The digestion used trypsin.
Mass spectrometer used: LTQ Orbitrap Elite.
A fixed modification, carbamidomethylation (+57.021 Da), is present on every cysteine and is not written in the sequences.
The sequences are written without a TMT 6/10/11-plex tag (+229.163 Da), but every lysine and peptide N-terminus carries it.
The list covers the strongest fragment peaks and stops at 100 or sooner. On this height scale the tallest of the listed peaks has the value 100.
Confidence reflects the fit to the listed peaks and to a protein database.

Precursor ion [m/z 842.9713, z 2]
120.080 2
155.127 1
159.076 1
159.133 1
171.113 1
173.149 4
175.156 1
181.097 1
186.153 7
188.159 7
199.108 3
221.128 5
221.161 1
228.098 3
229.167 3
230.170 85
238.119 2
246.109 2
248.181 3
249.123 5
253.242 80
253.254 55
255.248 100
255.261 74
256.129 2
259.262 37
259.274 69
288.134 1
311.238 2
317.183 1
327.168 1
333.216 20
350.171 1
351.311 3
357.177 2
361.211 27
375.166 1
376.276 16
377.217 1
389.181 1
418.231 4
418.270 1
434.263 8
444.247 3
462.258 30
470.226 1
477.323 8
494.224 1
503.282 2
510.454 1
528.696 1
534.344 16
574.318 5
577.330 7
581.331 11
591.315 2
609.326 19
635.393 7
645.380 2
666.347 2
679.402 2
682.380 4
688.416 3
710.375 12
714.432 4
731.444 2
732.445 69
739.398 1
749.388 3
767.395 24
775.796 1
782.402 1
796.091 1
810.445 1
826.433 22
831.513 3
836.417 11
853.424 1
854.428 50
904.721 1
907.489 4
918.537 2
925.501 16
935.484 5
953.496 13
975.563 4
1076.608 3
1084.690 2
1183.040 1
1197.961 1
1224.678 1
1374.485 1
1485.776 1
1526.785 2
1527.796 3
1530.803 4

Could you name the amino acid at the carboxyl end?
It is lysine (K).

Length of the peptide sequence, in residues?
The peptide is 12 residues long.

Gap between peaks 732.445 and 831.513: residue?
The gap equals 99.068 and corresponds to valine (V), which has a residue mass of 99.068.

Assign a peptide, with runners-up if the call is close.
MTFTGSVPTGTK
Est. probability: 0.99
Other candidates: none close

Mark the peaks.
y1 at 376.276, y2 at 477.323, y3 at 534.344, y4 at 635.393, y5 at 732.445, y6 at 831.513, y7 at 918.537, y8 at 975.563, y9 at 1076.608, b1 at 361.211, b2 at 462.258, b3 at 609.326, b4 at 710.375, b5 at 767.395, b6 at 854.428, b7 at 953.496, y5-H2O at 714.432, b2-H2O at 444.247, b3-H2O at 591.315, b5-H2O at 749.388, b6-H2O at 836.417, b7-H2O at 935.484, a1 at 333.216, a2 at 434.263, a3 at 581.331, a4 at 682.380, a5 at 739.398, a6 at 826.433, a7 at 925.501, int. TGS-H2O at 228.098, int. PTG-H2O at 238.119, int. TGS at 246.109, int. PTG at 256.129, int. TFT at 350.171, int. PTGT at 357.177, immonium F at 120.080, intact tag at 230.170

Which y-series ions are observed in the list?
y1, y2, y3, y4, y5, y6, y7, y8 and y9.

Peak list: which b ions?
b1, b2, b3, b4, b5, b6 and b7.

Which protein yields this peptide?
Aldehyde dehydrogenase family 9 member A1 (MGAL_10B043331, A0A8B6HMG6), residues 283 to 294 (not unique: other genes encoding it, 1).